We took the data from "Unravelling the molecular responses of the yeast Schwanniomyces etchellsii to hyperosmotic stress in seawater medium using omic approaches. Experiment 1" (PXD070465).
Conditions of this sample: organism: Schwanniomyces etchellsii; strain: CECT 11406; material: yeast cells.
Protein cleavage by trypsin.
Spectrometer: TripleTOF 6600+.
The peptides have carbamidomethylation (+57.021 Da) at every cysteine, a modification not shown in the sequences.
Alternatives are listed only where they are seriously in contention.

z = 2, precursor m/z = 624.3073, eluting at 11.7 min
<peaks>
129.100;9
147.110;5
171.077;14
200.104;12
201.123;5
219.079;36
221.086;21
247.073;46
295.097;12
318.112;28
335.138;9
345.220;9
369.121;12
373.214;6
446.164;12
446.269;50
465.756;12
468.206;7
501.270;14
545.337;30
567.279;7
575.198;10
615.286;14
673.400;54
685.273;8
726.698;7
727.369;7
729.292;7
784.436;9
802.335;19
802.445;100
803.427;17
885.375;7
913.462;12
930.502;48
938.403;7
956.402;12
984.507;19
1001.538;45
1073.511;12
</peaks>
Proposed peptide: DMAQEQVTAVR (prob. 99%)
Modified residues: none; Calculated mass: 1246.5976 Da; Bond coverage: 8 of 10; Measured neutral mass: 1246.600 Da; Residues whose order the peaks leave open: D1-M2, A9-V10
Interpreted peaks: 200.10 is internal AQ, 201.12 is internal VT, 219.08 is a2, 247.07 is b2, 318.11 is b3, 345.22 is y3, 446.16 is b4, 446.27 is y4, 465.76 is y8²⁺, 501.27 is y9²⁺, 545.34 is y5, 673.40 is y6, 685.27 is b6-H2O, 784.44 is y7-H2O, 802.34 is b7, 802.45 is y7, 885.38 is b8-H2O, 913.46 is y8-NH3, 930.50 is y8, 956.40 is b9-H2O, 984.51 is y9-NH3, 1001.54 is y9, 1073.51 is b10